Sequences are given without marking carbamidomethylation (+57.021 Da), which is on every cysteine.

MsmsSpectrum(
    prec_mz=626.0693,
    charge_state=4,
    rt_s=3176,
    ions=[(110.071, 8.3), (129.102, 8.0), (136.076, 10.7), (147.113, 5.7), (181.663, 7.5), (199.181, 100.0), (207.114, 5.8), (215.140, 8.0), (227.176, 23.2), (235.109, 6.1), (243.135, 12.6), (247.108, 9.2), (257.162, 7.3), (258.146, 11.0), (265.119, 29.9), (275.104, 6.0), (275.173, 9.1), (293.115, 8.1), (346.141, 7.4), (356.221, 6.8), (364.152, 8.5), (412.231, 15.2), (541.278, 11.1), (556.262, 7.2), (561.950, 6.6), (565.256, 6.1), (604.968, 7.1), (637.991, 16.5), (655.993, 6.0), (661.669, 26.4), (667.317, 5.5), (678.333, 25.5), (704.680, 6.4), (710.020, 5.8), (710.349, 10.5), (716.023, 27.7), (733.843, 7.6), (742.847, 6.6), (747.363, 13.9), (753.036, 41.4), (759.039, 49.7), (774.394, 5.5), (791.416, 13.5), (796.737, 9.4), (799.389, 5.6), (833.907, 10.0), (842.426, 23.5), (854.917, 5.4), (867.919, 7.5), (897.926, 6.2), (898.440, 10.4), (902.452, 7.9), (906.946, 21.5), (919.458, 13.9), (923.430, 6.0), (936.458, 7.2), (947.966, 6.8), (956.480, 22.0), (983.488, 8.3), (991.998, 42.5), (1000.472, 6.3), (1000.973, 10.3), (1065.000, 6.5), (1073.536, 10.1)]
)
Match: LIEYAVEHRDEVQQLHEHQK
Estimated probability: 0.99
Molecular formula: C109H169N33O35
Calculated monoisotopic mass: 2500.2459 Da
Precursor error: +0.9 ppm
Intensity explained: 77%
Backbone bonds with an ion: 13 of 19
Taxon: Mycobacterium tuberculosis
Precursor neutral mass: 2500.248 Da
Order not fixed by the main ion series: H8-Q14
Ion assignments:
imm(H) 110.07
y1-H2O+ 129.10
imm(Y) 136.08
y1+ 147.11
a2+ 199.18
internal YA-CO 207.11
internal IE-CO 215.14
b2+ 227.18
internal YA 235.11
internal IE 243.14
y2-H2O+ 257.16
y2-NH3+ 258.15
internal EY-CO 265.12
internal EY-H2O 275.10
y2+ 275.17
internal EY 293.12
internal EYA-H2O 346.14
b3+ 356.22
internal EYA 364.15
y3+ 412.23
y4+ 541.28
y13+++ 561.95
y14+++ 604.97
y15+++ 637.99
y16+++ 661.67
y5+ 678.33
y17+++ 716.02
y18+++ 759.04
y6-NH3+ 774.39
y6+ 791.42
y19+++ 796.74
y13-NH3++ 833.91
y13++ 842.43
y14-H2O++ 897.93
y14-NH3++ 898.44
y7-NH3+ 902.45
y14++ 906.95
y15-NH3++ 947.97
y15++ 956.48
y16-NH3++ 983.49
y16++ 992.00
y17-NH3++ 1065.00
y17++ 1073.54

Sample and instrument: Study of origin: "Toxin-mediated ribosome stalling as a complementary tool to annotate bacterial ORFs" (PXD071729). Sample organism: Mycobacterium tuberculosis H37Rv. The digesting enzyme was trypsin. What were the spectra measured on? Orbitrap Eclipse.